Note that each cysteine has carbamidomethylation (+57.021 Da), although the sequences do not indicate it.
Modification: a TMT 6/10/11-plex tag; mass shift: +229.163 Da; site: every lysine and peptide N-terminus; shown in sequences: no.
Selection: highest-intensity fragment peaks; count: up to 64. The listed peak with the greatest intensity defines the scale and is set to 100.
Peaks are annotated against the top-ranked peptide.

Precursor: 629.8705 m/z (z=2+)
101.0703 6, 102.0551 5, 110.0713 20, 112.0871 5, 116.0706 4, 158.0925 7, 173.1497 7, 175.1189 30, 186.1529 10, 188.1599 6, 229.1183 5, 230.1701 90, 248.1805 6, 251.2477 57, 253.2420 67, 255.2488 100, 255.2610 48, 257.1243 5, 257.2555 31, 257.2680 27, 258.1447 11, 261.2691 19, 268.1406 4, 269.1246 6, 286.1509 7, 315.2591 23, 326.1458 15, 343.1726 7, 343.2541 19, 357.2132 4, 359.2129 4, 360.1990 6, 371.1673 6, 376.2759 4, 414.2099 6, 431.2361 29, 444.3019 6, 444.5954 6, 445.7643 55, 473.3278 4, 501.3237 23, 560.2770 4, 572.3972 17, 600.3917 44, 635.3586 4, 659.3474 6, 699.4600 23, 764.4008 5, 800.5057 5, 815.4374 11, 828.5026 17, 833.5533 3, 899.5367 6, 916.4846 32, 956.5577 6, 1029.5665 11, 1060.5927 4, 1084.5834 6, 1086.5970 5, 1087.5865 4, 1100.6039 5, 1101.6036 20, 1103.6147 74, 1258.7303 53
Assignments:
  175.1189 y1
  360.1990 y3
  431.2361 y4
  560.2770 y5
  659.3474 y6
  815.4374 y8
  916.4846 y9
  343.2541 b1
  444.3019 b2
  501.3237 b3
  600.3917 b4
  699.4600 b5
  828.5026 b6
  899.5367 b7
  956.5577 b8
  158.0925 y1-NH3
  286.1509 y2-NH3
  343.1726 y3-NH3
  414.2099 y4-NH3
  315.2591 a1
  473.3278 a3
  572.3972 a4
  800.5057 a6
  1258.7303 parent
  257.1243 int(AGQ)
  258.1447 int(TGV)
  357.2132 int(TGVV)
  101.0703 Imm-Q
  102.0551 Imm-E
  112.0871 Imm-R-NH3
  230.1701 whole tag
Peptide candidates:
* ITGVVEAGQR (prob. 0.99)
Mods: only the fixed ones
Molecular formula: C51[13C]4H96N15[15N]O17
Calculated mass: 1257.7244 Da
Error: +1.6 ppm
Share of listed intensity explained: 44%
Source protein: Spectrin beta chain (A0A3Q2GIH4)
Residues: 1136-1145
Organism: Cyprinodon variegatus
Neutral mass: 1257.726 Da

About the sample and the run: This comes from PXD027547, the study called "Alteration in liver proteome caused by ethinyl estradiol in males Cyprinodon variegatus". Taxonomy: Cyprinodon variegatus. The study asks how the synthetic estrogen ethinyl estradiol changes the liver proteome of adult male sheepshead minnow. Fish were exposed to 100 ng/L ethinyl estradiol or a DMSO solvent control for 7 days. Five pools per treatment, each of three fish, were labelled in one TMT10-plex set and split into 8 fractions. The sample: run type: fraction series; material: liver; sex: male; TMT mix: 5 ethinyl estradiol 100 ng/L pools and 5 solvent control (DMSO) pools; time: 7 days exposure. The protease used was trypsin. Measured on LTQ Orbitrap Elite.